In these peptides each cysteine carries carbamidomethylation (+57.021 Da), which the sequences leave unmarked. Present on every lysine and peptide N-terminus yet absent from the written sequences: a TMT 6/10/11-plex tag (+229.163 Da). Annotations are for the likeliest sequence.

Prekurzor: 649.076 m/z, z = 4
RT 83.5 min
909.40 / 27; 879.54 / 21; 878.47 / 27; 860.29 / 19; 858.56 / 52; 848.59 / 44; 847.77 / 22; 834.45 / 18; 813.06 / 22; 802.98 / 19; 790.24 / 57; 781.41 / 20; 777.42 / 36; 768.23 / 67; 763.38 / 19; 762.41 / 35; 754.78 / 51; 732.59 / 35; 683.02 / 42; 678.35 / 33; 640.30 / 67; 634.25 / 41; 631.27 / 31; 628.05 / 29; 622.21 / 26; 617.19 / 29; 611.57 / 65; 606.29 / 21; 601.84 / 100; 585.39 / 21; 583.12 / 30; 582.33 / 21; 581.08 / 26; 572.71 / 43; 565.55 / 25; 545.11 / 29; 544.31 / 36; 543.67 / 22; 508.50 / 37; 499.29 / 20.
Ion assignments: y7 at 762.41, y13 2+ at 754.78, y14 2+ +A at 790.24, y15 2+ +H at 858.56, y15 3+ at 572.71, y16 2+ +T at 909.40, b4 at 678.35, b5 +V at 777.42, b6 +T at 878.47, b7 2+ +H at 508.50, b10 2+ +ADY at 683.02, b11 2+ +V at 732.59, b12 2+ +A at 768.23, b13 2+ +C at 847.77, b14 3+ +H at 611.57, y7 iso1 at 763.38
Ranking:
1. ATYLVTHADYVACHNPGYVGR, probability 99%
Formula: C113[13C]4H174N31[15N]O33S
Calculated monoisotopic mass: 2592.2746 Da
Intensity explained: 47%
Bonds covered: 10 of 20
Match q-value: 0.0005
Measured neutral mass: 2592.275 Da

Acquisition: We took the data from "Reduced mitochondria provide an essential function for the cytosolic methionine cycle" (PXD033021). Species sampled: Paratrimastix pyriformis. Proteolysis: trypsin. How were the spectra acquired? On Orbitrap Fusion, using CID. Low-resolution MS/MS; allow 0.5 m/z on fragment masses.